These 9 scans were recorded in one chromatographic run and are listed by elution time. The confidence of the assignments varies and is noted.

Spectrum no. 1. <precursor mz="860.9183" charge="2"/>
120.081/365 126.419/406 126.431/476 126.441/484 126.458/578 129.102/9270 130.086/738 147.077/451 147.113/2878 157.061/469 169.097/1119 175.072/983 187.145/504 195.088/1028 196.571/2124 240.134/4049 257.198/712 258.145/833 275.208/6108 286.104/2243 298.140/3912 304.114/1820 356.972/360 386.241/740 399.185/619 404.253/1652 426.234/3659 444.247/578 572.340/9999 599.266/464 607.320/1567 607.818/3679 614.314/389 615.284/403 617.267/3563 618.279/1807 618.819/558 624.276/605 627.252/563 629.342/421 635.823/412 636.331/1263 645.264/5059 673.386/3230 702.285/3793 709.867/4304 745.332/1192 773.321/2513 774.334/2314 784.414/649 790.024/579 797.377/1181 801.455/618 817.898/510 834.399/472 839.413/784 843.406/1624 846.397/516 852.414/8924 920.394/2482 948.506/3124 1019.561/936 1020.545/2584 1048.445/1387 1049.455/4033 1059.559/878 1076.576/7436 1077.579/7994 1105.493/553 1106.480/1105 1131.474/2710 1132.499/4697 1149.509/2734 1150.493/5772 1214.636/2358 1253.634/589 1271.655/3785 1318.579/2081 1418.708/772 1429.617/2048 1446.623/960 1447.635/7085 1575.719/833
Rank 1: SSEFGHGAFQTPAEKK (prob. 99%)
Modifications: none
Elemental formula: C76H113N21O25
Species: Sordaria macrospora
Order not shown by the fragments: P12-A13
Ion assignments: 147.113 = y1+ +K | 275.208 = y2+ +K | 404.253 = y3+ +E | 572.340 = y5+ +PA | 673.386 = y6+ +T | 801.455 = y7+ +Q | 948.506 = y8+ +F | 1019.561 = y9+ +A | 1076.576 = y10+ +G | 607.320 = y11++ +H | 635.823 = y12++ +G | 175.072 = b2+ +SS | 304.114 = b3+ +E | 645.264 = b6+ +FGH | 702.285 = b7+ +G | 773.321 = b8+ +A | 920.394 = b9+ +F | 1048.445 = b10+ +Q | 1149.509 = b11+ +T | 1446.623 = b14+ +PAE | 129.102 = y1-H2O+ | 130.086 = y1-NH3+ | 257.198 = y2-H2O+ | 386.241 = y3-H2O+ | 784.414 = y7-NH3+ | 1059.559 = y10-NH3+ | 1253.634 = y12-NH3+ | 157.061 = b2-H2O+ | 286.104 = b3-H2O+ | 627.252 = b6-H2O+ | 1131.474 = b11-H2O+ | 1429.617 = b14-NH3+ | 147.077 = a2+ | 617.267 = a6+ | 852.414 = prec-NH3++ | 169.097 = internal PA | 195.088 = internal GH | 240.134 = internal EK-H2O | 258.145 = internal EK | 298.140 = internal PAE | 399.185 = internal TPAE | 426.234 = internal PAEK | 120.081 = imm. F | 1077.579 = y10+ 13C

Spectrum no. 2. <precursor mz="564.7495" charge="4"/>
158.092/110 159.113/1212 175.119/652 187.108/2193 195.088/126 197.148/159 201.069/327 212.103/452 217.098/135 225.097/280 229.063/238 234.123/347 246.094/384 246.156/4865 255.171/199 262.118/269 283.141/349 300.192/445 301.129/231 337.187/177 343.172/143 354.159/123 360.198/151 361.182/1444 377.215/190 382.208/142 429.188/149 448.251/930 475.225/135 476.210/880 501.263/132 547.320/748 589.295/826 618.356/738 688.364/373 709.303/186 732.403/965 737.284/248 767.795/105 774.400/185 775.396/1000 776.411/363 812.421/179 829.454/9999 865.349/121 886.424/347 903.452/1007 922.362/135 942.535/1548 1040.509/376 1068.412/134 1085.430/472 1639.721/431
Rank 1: MNFSHGSYEYHQSVIDN[+0.9840]AR (prob. 99%)
Modifications: deamidation on N17
Elemental formula: C97H138N28O33S
Species: Sordaria macrospora
Order not shown by the fragments: M1-N2, F3-H5, G6-Y10
Ion assignments: 175.119 = y1+ +R | 246.156 = y2+ +A | 361.182 = y3+ +N[+0.9840] | 476.210 = y4+ +D | 589.295 = y5+ +I | 688.364 = y6+ +V | 775.396 = y7+ +S | 903.452 = y8+ +Q | 1040.509 = y9+ +H | 1639.721 = y14+ | 246.094 = b2+ +MN | 158.092 = y1-NH3+ | 343.172 = y3-H2O+ | 886.424 = y8-NH3+ | 229.063 = b2-NH3+ | 300.192 = internal SVI | 429.188 = internal YHQ

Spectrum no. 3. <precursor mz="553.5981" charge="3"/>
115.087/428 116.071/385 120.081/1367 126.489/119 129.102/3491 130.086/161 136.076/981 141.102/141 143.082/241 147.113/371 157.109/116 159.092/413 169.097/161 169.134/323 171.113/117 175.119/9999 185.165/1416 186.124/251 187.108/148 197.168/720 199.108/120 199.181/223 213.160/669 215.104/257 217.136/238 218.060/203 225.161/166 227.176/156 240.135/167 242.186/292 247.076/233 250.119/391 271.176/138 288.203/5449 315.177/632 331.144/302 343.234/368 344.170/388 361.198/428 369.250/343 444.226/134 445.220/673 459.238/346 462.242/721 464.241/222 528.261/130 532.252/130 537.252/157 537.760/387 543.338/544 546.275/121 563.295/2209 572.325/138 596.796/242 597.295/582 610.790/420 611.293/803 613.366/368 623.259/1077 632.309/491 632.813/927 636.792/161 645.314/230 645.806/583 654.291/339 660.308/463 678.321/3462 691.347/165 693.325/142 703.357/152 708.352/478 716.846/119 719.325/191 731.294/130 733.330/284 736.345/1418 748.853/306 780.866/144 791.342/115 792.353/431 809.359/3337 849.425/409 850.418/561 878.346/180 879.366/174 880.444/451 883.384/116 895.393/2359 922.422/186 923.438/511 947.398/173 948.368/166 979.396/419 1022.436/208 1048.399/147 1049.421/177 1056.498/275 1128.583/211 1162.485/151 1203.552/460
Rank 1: NYKGC[+57.0215]LLMDTTWR selected as M+1 (prob. 99%)
Modifications: carbamidomethylation on C5
Elemental formula: C72H112N20O21S2
Species: Sordaria macrospora
Order not shown by the fragments: N1-C5
Ion assignments: 175.119 = y1+ +R | 361.198 = y2+ +W | 462.242 = y3+ +T | 563.295 = y4+ +T | 678.321 = y5+ +D | 809.359 = y6+ +M | 623.259 = b5+ | 736.345 = b6+ +L | 849.425 = b7+ +L | 157.109 = y1-H2O+ | 344.170 = y2-NH3+ | 660.308 = y5-H2O+ | 791.342 = y6-H2O+ | 445.220 = b4-H2O+ | 719.325 = b6-NH3+ | 733.330 = b12-H2O++ | 250.119 = a2+ | 708.352 = a6+ | 186.124 = internal KG | 199.181 = internal LL-CO | 218.060 = internal GC[+57.0215] | 227.176 = internal LL | 247.076 = internal MD | 331.144 = internal GC[+57.0215]L | 444.226 = internal GC[+57.0215]LL | 459.238 = internal KGC[+57.0215]L | 136.076 = imm. Y | 159.092 = imm. W

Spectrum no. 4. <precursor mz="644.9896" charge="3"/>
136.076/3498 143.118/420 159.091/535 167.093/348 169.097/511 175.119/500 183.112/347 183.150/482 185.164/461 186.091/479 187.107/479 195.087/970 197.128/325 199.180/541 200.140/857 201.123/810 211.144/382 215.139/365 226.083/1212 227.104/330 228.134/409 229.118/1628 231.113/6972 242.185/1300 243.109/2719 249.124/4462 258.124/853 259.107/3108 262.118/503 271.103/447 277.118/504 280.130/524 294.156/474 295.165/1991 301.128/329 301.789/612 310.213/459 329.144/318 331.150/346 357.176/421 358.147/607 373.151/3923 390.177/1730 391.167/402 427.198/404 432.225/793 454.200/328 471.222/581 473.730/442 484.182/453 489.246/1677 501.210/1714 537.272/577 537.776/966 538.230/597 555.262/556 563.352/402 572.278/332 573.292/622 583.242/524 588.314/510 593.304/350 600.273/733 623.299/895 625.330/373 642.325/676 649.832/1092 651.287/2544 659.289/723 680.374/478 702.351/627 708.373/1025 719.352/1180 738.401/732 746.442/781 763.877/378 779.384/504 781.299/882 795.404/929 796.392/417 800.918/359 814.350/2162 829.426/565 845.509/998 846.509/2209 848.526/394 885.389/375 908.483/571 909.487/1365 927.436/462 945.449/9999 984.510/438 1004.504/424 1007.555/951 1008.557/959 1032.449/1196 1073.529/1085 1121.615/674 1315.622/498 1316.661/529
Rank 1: EFNQVEIKPEMVGHYL (prob. 99%)
Modifications: none
Elemental formula: C88H133N21O26S
Species: Sordaria macrospora
Order not shown by the fragments: E1-F2, Q4-I7, P9-E10, Y15-L16
Ion assignments: 295.165 = y2+ +YL | 432.225 = y3+ +H | 489.246 = y4+ +G | 588.314 = y5+ +V | 719.352 = y6+ +M | 945.449 = y8+ +PE | 1073.529 = y9+ +K | 537.272 = y9++ | 277.118 = b2+ +EF | 391.167 = b3+ +N | 927.436 = y8-H2O+ | 649.832 = y11-NH3++ | 259.107 = b2-H2O+ | 373.151 = b3-H2O+ | 501.210 = b4-H2O+ | 600.273 = b5-H2O+ | 249.124 = a2+ | 294.156 = internal VGH | 357.176 = internal QVE | 390.177 = internal FNQ | 471.222 = internal NQVE | 651.287 = internal PEMVGH | 136.076 = imm. Y

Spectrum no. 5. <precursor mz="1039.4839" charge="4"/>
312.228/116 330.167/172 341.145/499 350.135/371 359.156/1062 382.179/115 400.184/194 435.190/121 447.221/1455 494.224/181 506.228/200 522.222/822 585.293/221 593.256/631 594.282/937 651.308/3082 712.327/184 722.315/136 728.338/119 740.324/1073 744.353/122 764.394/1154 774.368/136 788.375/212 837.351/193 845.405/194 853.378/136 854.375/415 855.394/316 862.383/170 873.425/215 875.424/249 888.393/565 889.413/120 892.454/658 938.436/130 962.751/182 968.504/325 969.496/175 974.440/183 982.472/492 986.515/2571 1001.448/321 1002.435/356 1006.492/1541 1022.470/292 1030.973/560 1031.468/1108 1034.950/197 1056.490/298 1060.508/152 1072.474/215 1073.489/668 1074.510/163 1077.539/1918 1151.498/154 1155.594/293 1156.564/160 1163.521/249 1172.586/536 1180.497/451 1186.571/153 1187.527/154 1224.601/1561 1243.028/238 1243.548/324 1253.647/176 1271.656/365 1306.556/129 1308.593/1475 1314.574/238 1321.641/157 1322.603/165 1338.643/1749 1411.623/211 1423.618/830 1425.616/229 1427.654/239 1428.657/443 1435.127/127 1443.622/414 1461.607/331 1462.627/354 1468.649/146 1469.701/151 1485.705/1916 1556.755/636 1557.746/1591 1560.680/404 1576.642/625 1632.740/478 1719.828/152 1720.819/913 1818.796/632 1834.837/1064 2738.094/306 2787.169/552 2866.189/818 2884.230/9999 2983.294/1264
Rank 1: VVLDTGSSNLWVPSSQC[+57.0215]GSIAC[+57.0215]YLHN[+0.9840]KYESSESSTYK (prob. 90%)
Modifications: carbamidomethylation on C17, carbamidomethylation on C22 and deamidation on N26
Elemental formula: C179H272N46O64S2
Species: Sordaria macrospora
Order not shown by the fragments: V1-L3, T5-N9, S14-Q16, C17-L24, Y28-E29, S30-E32, S33-K37
Ion assignments: 585.293 = y5+ | 888.393 = y8+ +SSE | 1180.497 = y10+ +YE | 1308.593 = y11+ +K | 1423.618 = y12+ +N[+0.9840] | 1560.680 = y13+ +H | 1243.028 = y21++ | 2787.169 = y24+ +SSQ | 2884.230 = y25+ +P | 2983.294 = y26+ +V | 1243.548 = y33+++ | 312.228 = b3+ +VVL | 873.425 = b9+ | 986.515 = b10+ +L | 1172.586 = b11+ +W | 1271.656 = b12+ +V | 1818.796 = y15-H2O+ | 2866.189 = y25-H2O+ | 1632.740 = y28-H2O++ | 968.504 = b10-H2O+ | 969.496 = b10-NH3+ | 1253.647 = b12-H2O+ | 330.167 = internal LDT | 400.184 = internal PSSQ

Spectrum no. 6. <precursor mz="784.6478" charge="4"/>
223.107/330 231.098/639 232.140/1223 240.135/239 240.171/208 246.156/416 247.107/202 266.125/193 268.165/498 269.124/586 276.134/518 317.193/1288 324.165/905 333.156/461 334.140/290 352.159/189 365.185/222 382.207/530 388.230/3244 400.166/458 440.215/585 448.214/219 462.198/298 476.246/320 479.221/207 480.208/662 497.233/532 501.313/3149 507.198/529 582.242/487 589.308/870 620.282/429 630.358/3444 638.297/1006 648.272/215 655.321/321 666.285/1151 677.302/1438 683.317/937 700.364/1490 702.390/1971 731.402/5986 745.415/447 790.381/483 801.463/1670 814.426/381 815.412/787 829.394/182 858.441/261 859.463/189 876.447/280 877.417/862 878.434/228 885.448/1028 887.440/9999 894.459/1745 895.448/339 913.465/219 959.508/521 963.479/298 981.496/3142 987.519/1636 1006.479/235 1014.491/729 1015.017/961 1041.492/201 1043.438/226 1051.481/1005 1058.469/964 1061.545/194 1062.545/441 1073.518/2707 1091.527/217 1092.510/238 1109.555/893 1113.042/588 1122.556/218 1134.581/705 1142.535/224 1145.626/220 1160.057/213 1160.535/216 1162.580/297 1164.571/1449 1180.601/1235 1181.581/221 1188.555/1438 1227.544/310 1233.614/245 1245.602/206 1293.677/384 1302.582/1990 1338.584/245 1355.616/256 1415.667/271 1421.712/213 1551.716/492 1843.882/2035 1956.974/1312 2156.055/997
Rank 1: GGPGMPEM[+15.9949]LKPSSAIMGYGLGKDVALITDGR selected as M+1 (prob. 40%) or GGPGMPEMLKPSSAIM[+15.9949]GYGLGKDVALITDGR selected as M+1 (prob. 30%)
Same sequence; the site is what is uncertain.
Ion assignments under the best match: 232.140 = y2+ +GR | 448.214 = y4+ +TD | 745.415 = y7+ +ALI | 959.508 = y9+ +DV | 269.124 = b4+ | 400.166 = b5+ +M | 1014.491 = b10+ | 829.394 = b17++

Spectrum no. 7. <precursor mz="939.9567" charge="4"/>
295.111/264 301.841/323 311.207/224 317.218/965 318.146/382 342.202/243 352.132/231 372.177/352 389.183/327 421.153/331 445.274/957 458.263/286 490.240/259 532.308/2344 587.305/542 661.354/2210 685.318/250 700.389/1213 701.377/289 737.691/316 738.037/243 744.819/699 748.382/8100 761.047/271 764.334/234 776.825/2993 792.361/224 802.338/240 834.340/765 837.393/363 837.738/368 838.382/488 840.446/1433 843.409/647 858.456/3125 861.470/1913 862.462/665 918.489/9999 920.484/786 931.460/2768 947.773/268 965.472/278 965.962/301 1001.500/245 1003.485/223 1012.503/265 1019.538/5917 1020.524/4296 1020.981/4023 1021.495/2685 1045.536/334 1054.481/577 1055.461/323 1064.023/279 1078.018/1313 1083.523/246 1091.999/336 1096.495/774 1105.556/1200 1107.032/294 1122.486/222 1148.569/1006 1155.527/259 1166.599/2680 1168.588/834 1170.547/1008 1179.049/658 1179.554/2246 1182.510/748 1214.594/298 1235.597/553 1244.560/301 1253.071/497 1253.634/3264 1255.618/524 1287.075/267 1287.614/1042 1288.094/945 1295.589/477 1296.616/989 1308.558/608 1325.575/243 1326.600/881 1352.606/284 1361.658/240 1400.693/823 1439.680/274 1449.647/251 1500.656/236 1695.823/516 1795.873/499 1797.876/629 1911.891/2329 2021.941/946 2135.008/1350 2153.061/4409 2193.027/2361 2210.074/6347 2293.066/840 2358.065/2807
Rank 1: SKLEELGTPGTW[+31.9898]NHITDQIGM[+15.9949]FSFTGLSESQVAK (prob. 75%)
Ion assignments: 317.218 = y3+ +VAK | 445.274 = y4+ +Q | 532.308 = y5+ +S | 661.354 = y6+ +E | 748.382 = y7+ +S | 861.470 = y8+ +L | 918.489 = y9+ +G | 1019.538 = y10+ +T | 1166.599 = y11+ +F | 1253.634 = y12+ +S | 1400.693 = y13+ +F | 458.263 = b4+ | 587.305 = b5+ +E | 700.389 = b6+ +L | 858.456 = b8+ +GT | 1695.823 = b15+ | 1911.891 = b17+ +TD | 2153.061 = b19+ +QI | 2210.074 = b20+ +G | 1105.556 = b20++ | 1179.049 = b21++ +M[+15.9949] | 311.207 = b3-H2O+ | 840.446 = b8-H2O+ | 2021.941 = b18-H2O+ | 2135.008 = b19-H2O+ | 2193.027 = b20-NH3+ | 1170.547 = b21-NH3++ | 1287.614 = b23-NH3++ | 1439.680 = b26-H2O++ | 295.111 = internal M[+15.9949]F | 318.146 = internal IGM[+15.9949] | 352.132 = internal GM[+15.9949]F | 372.177 = internal LEE

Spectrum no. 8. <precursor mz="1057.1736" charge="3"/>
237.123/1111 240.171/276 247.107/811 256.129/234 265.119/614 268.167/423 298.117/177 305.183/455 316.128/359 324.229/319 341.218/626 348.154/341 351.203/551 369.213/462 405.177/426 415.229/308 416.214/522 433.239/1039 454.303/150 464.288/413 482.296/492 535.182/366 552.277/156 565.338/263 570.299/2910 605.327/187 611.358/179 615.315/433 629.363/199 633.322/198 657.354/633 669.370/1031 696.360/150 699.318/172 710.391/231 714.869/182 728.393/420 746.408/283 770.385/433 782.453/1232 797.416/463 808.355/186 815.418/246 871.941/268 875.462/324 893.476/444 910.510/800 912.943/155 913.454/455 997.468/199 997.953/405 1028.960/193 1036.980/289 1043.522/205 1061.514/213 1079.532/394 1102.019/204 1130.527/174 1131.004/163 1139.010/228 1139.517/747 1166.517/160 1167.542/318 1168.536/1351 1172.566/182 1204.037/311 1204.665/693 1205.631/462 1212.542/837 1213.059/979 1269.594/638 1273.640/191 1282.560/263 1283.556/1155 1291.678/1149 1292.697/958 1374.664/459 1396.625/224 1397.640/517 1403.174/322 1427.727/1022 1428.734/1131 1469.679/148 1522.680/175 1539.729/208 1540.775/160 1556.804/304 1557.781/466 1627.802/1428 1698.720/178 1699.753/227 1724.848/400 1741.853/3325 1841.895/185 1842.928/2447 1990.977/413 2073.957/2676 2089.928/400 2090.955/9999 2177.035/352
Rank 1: YTTGPILFGEPC[+47.9847]TNAQHSFFQLVHQGTK (prob. 90%)
Modifications: trioxidation on C12
Elemental formula: C142H209N37O44S
Species: Sordaria macrospora
Order not shown by the fragments: Y1-T2, T3-I6, G9-E10, G26-K28
Ion assignments: 305.183 = y3+ +GTK | 433.239 = y4+ +Q | 570.299 = y5+ +H | 669.370 = y6+ +V | 782.453 = y7+ +L | 910.510 = y8+ +Q | 1204.665 = y10+ +FF | 1291.678 = y11+ +S | 1428.734 = y12+ +H | 714.869 = y12++ | 1556.804 = y13+ +Q | 1627.802 = y14+ +A | 1741.853 = y15+ +N | 1842.928 = y16+ +T | 997.468 = y17++ +C[+47.9847] | 2090.955 = y18+ +P | 1139.010 = y20++ +GE | 1212.542 = y21++ +F | 265.119 = b2+ +YT | 633.322 = b6+ | 746.408 = b7+ +L | 893.476 = b8+ +F | 1079.532 = b10+ +GE | 1130.527 = b20++ | 415.229 = y4-H2O+ | 416.214 = y4-NH3+ | 770.385 = y13-NH3++ | 1724.848 = y15-NH3+ | 912.943 = y16-H2O++ | 913.454 = y16-NH3++ | 2073.957 = y18-NH3+ | 1036.980 = y18-H2O++ | 1102.019 = y19-NH3++ | 1204.037 = y21-NH3++ | 247.107 = b2-H2O+ | 348.154 = b3-H2O+ | 405.177 = b4-H2O+ | 615.315 = b6-H2O+ | 728.393 = b7-H2O+ | 875.462 = b8-H2O+ | 1061.514 = b10-H2O+ | 237.123 = a2+ | 605.327 = a6+ | 256.129 = internal TGP | 268.167 = internal GPI | 324.229 = internal PIL | 341.218 = internal QLV | 369.213 = internal TGPI | 535.182 = internal PC[+47.9847]TNA

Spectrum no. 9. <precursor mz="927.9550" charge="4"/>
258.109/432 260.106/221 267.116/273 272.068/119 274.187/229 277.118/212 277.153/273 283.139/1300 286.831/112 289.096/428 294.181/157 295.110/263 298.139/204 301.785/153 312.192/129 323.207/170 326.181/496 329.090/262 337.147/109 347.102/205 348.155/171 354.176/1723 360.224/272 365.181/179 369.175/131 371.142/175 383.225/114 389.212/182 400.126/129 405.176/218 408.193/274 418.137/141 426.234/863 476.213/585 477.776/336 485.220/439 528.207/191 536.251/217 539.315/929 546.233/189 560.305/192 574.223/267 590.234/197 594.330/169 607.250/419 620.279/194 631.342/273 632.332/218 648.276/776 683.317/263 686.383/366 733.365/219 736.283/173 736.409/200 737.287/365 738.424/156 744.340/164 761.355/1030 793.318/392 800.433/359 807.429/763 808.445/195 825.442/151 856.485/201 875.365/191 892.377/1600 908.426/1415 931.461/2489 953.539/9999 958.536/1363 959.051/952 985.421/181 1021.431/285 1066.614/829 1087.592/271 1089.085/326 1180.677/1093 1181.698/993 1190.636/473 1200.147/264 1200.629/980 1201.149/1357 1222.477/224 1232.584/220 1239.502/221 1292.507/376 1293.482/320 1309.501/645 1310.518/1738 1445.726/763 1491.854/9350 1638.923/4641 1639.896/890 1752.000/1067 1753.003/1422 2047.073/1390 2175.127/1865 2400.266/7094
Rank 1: AFEQMEGVEC[+57.0215]GAPQGAMYLFPTINLPPKAAEAAAK selected as M+1 (prob. 95%)
Modifications: carbamidomethylation on C10
Elemental formula: C165H255N41O50S3
Species: Sordaria macrospora
Order not shown by the fragments: A1-E3, E6-G7, C10-A12, P13-Q14, G15-Y18, P21-I23, P27-K28, A30-E31, A32-K35
Ion assignments: 360.224 = y4+ | 560.305 = y6+ +AE | 631.342 = y7+ +A | 856.485 = y9+ +PK | 953.539 = y10+ +P | 1066.614 = y11+ +L | 1180.677 = y12+ +N | 1491.854 = y15+ +PTI | 1638.923 = y16+ +F | 1752.000 = y17+ +L | 1087.592 = y21++ | 1200.147 = y23++ +PQ | 800.433 = y23+++ | 348.155 = b3+ +AFE | 476.213 = b4+ +Q | 607.250 = b5+ +M | 793.318 = b7+ +EG | 892.377 = b8+ +V | 1021.431 = b9+ +E | 1309.501 = b12+ +C[+57.0215]GA | 590.234 = b5-NH3+ | 875.365 = b8-NH3+ | 1292.507 = b12-NH3+ | 258.109 = internal EQ | 260.106 = internal QM | 267.116 = internal MY-CO | 277.118 = internal FE | 277.153 = internal YL | 283.139 = internal PQG | 289.096 = internal C[+57.0215]GA | 294.181 = internal PTI-H2O | 295.110 = internal MY | 312.192 = internal PTI | 323.207 = internal PPK | 329.090 = internal EC[+57.0215]G-H2O | 347.102 = internal EC[+57.0215]G | 354.176 = internal GAPQ | 405.176 = internal FEQ | 408.193 = internal MYL | 418.137 = internal EC[+57.0215]GA | 426.234 = internal PTIN | 485.220 = internal PQGAM | 539.315 = internal PTINL | 648.276 = internal PQGAMY | 1753.003 = y17+ 13C

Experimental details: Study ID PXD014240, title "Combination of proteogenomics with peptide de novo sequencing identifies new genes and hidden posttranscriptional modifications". Sample organism: Sordaria macrospora. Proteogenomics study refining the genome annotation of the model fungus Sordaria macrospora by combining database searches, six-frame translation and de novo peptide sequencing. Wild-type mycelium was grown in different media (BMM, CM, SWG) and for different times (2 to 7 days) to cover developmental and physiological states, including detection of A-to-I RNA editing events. Experimental condition: strain: R19027 (wild type); genotype: wild type; genome: PRJNA391581; material: mycelium; time: 7 days; medium: BMM liquid medium; method: trypsin digestion, pH 8. The peptides come from proteins digested with trypsin.